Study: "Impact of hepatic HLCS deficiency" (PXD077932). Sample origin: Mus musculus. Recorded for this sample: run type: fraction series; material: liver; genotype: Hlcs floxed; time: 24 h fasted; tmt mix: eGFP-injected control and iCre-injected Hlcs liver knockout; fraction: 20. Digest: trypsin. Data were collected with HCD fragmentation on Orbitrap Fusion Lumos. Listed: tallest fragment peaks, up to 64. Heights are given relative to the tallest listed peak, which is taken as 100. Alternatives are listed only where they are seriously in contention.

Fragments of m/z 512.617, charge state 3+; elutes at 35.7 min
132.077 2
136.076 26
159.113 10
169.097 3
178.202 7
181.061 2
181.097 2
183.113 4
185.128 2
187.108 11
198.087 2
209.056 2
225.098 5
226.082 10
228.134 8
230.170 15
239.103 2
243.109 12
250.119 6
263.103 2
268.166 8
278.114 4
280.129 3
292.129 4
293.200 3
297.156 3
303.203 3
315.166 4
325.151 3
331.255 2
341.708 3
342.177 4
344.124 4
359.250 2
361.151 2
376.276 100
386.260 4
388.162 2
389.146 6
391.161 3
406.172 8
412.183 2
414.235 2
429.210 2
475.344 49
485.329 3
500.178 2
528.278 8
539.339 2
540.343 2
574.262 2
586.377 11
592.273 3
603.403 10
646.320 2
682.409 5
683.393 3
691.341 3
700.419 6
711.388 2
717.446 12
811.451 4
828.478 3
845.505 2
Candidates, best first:
1. VSVQNYQNQVK[TMT6plex] (confident, 99%)
Mods: a TMT 6/10/11-plex tag on K11
Matched intensity: 75%
Backbone bonds with an ion: 8 of 10
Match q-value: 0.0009
Protein match: N-fatty-acyl-amino acid synthase/hydrolase PM20D1 (Pm20d1, Q8C165)
Protein positions: 471-481
Species: Mus musculus
Labelled peaks: imm(Y) (136.076); a2 (159.113); b2-H2O (169.097); b2 (187.108); internal VQ (228.134); whole tag (230.170); internal QN (243.109); internal NY-CO (250.119); b3-H2O (268.166); internal NY (278.114); internal YQ (292.129); internal SVQ-H2O (297.156); internal SVQ (315.166); internal VQN (342.177); y1-NH3 (359.250); y1 (376.276); internal QNY (406.172); b4 (414.235); internal SVQN (429.210); y2 (475.344); b5 (528.278); y3-NH3 (586.377); y3 (603.403); b6 (691.341); y4-NH3 (700.419); y4 (717.446); y5-NH3 (828.478); y5 (845.505)